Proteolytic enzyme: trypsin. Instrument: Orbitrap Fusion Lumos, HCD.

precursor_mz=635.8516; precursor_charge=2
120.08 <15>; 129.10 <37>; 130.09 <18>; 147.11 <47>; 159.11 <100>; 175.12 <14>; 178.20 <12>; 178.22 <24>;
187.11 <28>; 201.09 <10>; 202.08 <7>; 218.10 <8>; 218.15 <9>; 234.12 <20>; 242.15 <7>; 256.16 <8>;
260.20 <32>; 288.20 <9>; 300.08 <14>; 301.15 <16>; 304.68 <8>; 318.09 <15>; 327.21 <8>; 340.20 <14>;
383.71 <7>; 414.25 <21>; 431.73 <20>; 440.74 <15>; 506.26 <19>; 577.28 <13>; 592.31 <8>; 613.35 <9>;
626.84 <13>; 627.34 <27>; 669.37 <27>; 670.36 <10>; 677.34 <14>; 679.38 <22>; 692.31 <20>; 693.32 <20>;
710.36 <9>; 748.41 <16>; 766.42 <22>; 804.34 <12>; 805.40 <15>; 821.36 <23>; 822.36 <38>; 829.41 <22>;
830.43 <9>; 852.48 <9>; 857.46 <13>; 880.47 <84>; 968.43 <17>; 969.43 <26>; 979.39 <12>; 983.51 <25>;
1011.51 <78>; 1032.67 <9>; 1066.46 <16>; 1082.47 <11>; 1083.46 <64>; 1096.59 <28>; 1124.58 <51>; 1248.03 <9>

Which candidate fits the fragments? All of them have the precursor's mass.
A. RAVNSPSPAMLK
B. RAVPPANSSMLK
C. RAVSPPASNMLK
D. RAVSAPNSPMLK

RAVSPPASNMLK, labeled C.

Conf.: 99%
Explained peaks:
internal VS-CO	159.11
b9	880.47
b10	1011.51
b11	1124.58
y1	147.11
y1-H2O	129.10
y2	260.20
internal VS	187.11
y11-H2O	1096.59
prec-NH3^2+	627.34
a10	983.51
b8	766.42
b7	679.38
b4	414.25
b9-H2O^2+	431.73
b10^2+	506.26
y1-NH3	130.09
b8-H2O	748.41
b9^2+	440.74
b7^2+	340.20
prec-H2O^2+	626.84
y8	857.46
y5	592.31
b3	327.21
b6^2+	304.68
b8^2+	383.71
internal SN	202.08